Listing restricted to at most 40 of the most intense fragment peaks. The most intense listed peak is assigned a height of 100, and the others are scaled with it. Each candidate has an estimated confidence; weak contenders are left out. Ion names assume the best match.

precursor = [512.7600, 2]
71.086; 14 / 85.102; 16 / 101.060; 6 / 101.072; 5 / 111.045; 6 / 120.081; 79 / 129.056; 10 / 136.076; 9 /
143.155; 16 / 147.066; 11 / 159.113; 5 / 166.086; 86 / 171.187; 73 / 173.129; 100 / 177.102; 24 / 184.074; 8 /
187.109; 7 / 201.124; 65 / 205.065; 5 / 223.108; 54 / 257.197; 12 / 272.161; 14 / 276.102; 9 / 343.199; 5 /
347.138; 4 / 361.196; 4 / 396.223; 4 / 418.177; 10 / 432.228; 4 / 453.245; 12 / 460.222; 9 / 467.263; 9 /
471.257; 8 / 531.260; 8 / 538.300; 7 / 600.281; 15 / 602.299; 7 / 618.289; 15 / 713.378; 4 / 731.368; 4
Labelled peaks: 166.086 y1 +F; 223.108 y2 +G; 201.124 b2 +TV; 272.161 b3 +A; 343.199 b4 +A; 471.257 b6 +AG; 618.289 b7 +M[Oxidation]; 396.223 b5-H2O; 453.245 b6-H2O; 600.281 b7-H2O; 173.129 a2; 205.065 int. GM[Oxidation]; 276.102 int. AGM[Oxidation]; 347.138 int. AAGM[Oxidation]; 120.081 Imm-F
Call: TVAAAGM[Oxidation]LAGF
P(correct): 0.99
Runners-up: none in contention
Mods: oxidation on M7; Molecular formula: C45H73N11O14S; Matched intensity: 62%; Cleavages seen: 7 of 10; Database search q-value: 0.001; From protein: Transmembrane protein 242 (TMEM242, Q9NWH2); Species: Homo sapiens

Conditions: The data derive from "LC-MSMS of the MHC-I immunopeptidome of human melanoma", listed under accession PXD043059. Derived from Homo sapiens. Sample details: extract: MHC class I immunoprecipitated peptides. No enzymatic digestion preceded the measurement of these peptides. The data come from orbitrap.